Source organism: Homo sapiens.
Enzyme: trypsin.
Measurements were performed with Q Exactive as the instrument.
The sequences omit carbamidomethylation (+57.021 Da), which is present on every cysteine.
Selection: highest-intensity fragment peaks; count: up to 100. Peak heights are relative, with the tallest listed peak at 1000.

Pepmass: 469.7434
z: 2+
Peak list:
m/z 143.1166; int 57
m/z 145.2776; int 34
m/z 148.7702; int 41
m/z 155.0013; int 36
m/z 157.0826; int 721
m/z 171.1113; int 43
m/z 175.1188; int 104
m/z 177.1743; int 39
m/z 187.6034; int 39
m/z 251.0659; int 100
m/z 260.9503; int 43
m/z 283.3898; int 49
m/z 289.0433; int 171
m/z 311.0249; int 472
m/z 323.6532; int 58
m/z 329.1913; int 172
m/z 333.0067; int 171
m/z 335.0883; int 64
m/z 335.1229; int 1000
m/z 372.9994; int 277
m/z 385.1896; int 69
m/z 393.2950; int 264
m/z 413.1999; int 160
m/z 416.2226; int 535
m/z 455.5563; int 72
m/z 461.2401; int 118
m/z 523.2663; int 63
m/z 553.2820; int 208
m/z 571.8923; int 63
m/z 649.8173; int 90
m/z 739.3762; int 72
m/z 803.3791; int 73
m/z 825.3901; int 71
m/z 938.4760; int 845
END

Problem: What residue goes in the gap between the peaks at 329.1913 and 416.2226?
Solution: They sit 87.0313 apart, and that matches serine (S) (residue mass 87.0320).

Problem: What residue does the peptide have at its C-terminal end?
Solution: Arginine, i.e. R.

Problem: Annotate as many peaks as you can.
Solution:
y1 +R	175.1188
y3 +PG	329.1913
y4 +S	416.2226
y5 +H	553.2820
y8 +GSQ	825.3901
y8 2+	413.1999
b2 +LG	171.1113
b5 +SQH	523.2663
a2	143.1166
precursor	938.4760

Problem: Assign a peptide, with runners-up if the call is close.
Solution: LGSQHSPGR
Certainty: 99%

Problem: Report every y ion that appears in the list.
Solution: y1, y3, y4, y5 and y8.

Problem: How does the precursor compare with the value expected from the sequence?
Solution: Using the theoretical m/z of 469.7438, one obtains an error of -0.8 ppm.

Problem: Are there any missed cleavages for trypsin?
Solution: The peptide contains none.